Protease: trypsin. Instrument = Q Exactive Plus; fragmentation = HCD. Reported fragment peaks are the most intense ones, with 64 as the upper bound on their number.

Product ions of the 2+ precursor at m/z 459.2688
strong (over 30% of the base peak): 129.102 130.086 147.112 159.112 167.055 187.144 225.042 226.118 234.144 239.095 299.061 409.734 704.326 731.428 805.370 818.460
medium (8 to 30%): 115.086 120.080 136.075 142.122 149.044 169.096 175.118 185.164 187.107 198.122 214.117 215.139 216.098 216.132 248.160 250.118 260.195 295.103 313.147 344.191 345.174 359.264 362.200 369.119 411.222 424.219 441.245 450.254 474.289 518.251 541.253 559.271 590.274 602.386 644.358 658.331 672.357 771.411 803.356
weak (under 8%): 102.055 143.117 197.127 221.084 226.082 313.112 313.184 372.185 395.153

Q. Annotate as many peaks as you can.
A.
147.112  y1 +K
260.195  y2 +L
359.264  y3 +V
474.289  y4 +D
602.386  y5 +K
731.428  y6 +E
818.460  y7 +S
409.734  y7++
187.107  b2 +VS
559.271  b5 +EKD
129.102  y1-H2O
130.086  y1-NH3
169.096  b2-H2O
159.112  a2
345.174  SEK internal
102.055  Imm-E

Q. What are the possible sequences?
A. VSEKDVLK (99%)

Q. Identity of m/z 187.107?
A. The identity of the m/z 187.107 peak is b2: the first 2 residues (VS), charge 1+.